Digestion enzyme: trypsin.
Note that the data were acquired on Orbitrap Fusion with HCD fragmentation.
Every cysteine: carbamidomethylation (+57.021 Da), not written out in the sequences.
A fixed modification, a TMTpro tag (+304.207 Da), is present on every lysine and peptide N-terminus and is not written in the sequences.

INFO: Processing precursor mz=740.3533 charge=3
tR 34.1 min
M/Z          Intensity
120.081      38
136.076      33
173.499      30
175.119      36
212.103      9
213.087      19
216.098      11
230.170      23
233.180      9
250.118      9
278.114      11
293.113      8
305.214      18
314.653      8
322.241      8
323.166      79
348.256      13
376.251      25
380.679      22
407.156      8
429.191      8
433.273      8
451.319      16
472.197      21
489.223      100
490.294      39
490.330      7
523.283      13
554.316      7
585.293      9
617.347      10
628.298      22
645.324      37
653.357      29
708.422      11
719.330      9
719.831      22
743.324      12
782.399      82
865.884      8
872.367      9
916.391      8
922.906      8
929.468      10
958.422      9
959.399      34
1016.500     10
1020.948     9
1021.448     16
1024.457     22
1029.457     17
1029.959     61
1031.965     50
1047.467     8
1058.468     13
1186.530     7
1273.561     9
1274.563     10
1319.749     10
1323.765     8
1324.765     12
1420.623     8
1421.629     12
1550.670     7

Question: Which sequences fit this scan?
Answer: ANYEFSQVSEDRPGCR
Certainty: 99%

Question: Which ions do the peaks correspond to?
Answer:
| m/z | ion |
|---|---|
| 175.119 | y1+ +R |
| 489.223 | y4+ +PGC |
| 645.324 | y5+ +R |
| 323.166 | y5++ |
| 380.679 | y6++ +D |
| 719.330 | y12++ |
| 376.251 | b1+ +A |
| 490.294 | b2+ +N |
| 653.357 | b3+ +Y |
| 782.399 | b4+ +E |
| 929.468 | b5+ +F |
| 1016.500 | b6+ +S |
| 472.197 | y4-NH3+ |
| 628.298 | y5-NH3+ |
| 314.653 | y5-NH3++ |
| 743.324 | y6-NH3+ |
| 872.367 | y7-NH3+ |
| 958.422 | y8-H2O+ |
| 959.399 | y8-NH3+ |
| 1058.468 | y9-NH3+ |
| 1186.530 | y10-NH3+ |
| 1273.561 | y11-NH3+ |
| 1420.623 | y12-NH3+ |
| 348.256 | a1+ |
| 216.098 | int. SQ |
| 250.118 | int. NY-CO |
| 278.114 | int. NY |
| 293.113 | int. YE |
| 407.156 | int. NYE |
| 120.081 | immonium F |
| 136.076 | immonium Y |
| 305.214 | whole tag |
| 1274.563 | y11-NH3+ isotope |
| 1421.629 | y12-NH3+ isotope |